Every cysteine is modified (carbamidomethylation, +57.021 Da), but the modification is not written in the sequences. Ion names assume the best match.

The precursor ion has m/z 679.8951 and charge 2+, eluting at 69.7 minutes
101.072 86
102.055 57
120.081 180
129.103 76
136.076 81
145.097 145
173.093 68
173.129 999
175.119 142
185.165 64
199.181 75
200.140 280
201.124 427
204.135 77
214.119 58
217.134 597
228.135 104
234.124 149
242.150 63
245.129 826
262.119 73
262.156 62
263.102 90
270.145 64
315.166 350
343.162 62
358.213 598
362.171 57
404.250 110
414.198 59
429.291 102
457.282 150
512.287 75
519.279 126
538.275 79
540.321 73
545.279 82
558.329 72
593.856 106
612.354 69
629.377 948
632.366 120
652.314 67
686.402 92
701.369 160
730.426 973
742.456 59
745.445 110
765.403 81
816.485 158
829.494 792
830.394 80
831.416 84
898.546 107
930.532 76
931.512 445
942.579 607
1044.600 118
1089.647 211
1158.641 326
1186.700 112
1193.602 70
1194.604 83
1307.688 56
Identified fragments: 120.081 [F immonium], 145.097 [a2], 173.093 [b2], 175.119 [y1], 242.150 [a3], 270.145 [b3], 358.213 [internal PFL], 457.282 [internal PFLV], 512.287 [b5-H2O], 558.329 [internal PFLVT], 593.856 [y10 2+], 612.354 [y5-NH3], 829.494 [y7], 942.579 [y8], 1089.647 [y9], 1186.700 [y10]
Suggested sequence: TAPFLVTPPLFR (prob. 99%)
Mods: none
Monoisotopic mass: 1357.7758 Da
Intensity explained: 27%
Bonds covered: 5 of 11
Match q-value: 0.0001
Residues the ladder does not order: T1-A2, V6-F11
Probable co-eluting peptide: NFGALLIIGASNVINPHER/3 at m/z 679.04, with 262.119 [b2], 538.275 [y4], 652.314 [y5], 765.403 [y6], 1193.602 [y11]

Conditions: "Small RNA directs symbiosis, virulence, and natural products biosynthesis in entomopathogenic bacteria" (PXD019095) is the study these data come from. Organism of origin: Photorhabdus laumondii. The digestion used trypsin. The mass spectrometer was Q Exactive.